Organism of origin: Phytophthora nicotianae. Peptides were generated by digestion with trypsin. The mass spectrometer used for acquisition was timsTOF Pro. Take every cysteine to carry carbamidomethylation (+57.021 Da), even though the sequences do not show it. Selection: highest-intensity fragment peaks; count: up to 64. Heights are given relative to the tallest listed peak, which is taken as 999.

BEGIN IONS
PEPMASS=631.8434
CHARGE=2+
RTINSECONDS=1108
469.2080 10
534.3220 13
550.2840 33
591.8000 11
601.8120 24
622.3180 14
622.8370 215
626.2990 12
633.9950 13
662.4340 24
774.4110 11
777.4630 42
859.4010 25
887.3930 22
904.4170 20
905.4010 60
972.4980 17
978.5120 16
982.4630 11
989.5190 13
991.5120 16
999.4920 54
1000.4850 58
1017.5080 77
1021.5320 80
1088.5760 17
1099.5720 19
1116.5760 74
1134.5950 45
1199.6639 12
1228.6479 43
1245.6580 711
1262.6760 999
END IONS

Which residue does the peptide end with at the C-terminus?
Lysine, K.

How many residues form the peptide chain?
10 residues long.

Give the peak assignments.
662.4340 y5, 777.4630 y6, 1021.5320 y8, 904.4170 b7, 1017.5080 b8, 1116.5760 b9, 887.3930 b7-NH3, 999.4920 b8-H2O, 1000.4850 b8-NH3, 550.2840 b9-NH3++, 1088.5760 a9, 622.8370 precursor-H2O++, 1262.6760 precursor

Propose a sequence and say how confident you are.
#1 QLDEDRFIVK - 0.99

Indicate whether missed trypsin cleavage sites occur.
Cleavage was missed after R6, for a total of 1.

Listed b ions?
b7, b8 and b9.